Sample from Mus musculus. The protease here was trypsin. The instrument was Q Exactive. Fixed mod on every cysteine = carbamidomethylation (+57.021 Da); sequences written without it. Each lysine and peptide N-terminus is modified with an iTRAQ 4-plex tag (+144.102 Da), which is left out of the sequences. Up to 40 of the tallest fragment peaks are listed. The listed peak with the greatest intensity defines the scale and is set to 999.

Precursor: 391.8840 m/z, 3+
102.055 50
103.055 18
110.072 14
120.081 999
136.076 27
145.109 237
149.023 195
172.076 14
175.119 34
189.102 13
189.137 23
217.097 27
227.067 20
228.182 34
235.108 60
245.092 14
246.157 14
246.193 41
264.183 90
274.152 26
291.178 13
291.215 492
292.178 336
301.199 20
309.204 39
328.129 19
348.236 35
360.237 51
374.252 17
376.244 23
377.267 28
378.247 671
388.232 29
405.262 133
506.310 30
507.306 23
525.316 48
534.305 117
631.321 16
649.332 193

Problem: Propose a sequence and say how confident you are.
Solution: FIEDFSK
Assignment confidence: 0.98
Also possible: nothing close

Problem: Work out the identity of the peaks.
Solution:
m/z 102.055: Imm-E
m/z 120.081: Imm-F
m/z 145.109: whole tag
m/z 217.097: int(FS-H2O)
m/z 235.108: int(FS)
m/z 264.183: a1
m/z 291.215: y1
m/z 292.178: b1
m/z 360.237: y2-H2O
m/z 377.267: a2
m/z 378.247: y2
m/z 405.262: b2
m/z 506.310: a3
m/z 507.306: y3-H2O
m/z 525.316: y3
m/z 534.305: b3
m/z 631.321: b4-H2O
m/z 649.332: b4

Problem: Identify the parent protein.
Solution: Ciliary microtubule inner protein 2A (Cimip2a, Q9D4K5), residues 64 to 70.

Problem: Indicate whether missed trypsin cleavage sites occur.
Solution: No, none.